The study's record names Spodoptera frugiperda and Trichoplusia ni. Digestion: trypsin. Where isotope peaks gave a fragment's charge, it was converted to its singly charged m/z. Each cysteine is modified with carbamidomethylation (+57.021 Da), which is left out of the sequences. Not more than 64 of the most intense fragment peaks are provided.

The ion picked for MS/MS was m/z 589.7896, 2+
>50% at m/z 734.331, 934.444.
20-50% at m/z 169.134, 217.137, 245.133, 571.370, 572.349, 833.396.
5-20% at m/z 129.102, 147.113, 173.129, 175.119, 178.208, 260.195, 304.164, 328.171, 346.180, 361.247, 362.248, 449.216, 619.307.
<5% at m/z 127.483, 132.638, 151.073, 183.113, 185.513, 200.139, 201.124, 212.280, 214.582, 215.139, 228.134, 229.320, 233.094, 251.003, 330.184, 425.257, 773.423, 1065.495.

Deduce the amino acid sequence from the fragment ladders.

The precursor sits at m/z 589.7896 with charge 2+, so the neutral mass is 1177.565 Da.

The y ladder begins at 19.018 (water plus a proton) and is read from the C-terminus:
y1 175.119: +156.101 = R
y2 304.164: +129.045 = E
y 619.307: +315.143 = a stretch that the mass alone does not identify
y 734.331: +115.024 = a mass that would fit D
y 833.396: +99.065 = V
y 934.444: +101.048 = T
y 1065.495: +131.051 = M
Remaining mass between the last y ion and MH+: 113.08 = L/I

The b ladder begins at 1.007 (a proton) and is read from the N-terminus:
b2 245.133: +244.126 = a gap that fits F + P, or L/I + M (order open)
b3 346.180: +101.047 = T

Putting the steps together: LMTV(115.024 Da)(315.143 Da)ER. This is not a full sequence. I and L are not distinguished.

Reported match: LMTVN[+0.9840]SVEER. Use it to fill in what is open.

Gap 115.024 -> N[+0.9840] (115.027)
Gap 315.143 -> SVE (315.143)
Its calculated mass is 1177.565 Da, and the precursor gives 1177.565.

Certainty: confident, 99%
Peaks accounted for: 173.129: internal-TV-CO | 175.119: y1 | 183.113: internal-TV-H2O | 201.124: internal-TV | 217.137: a2 | 233.094: internal-MT | 245.133: b2 | 304.164: y2 | 328.171: b3-H2O | 346.180: b3 | 619.307: y5 | 734.331: y6 | 833.396: y7 | 934.444: y8 | 1065.495: y9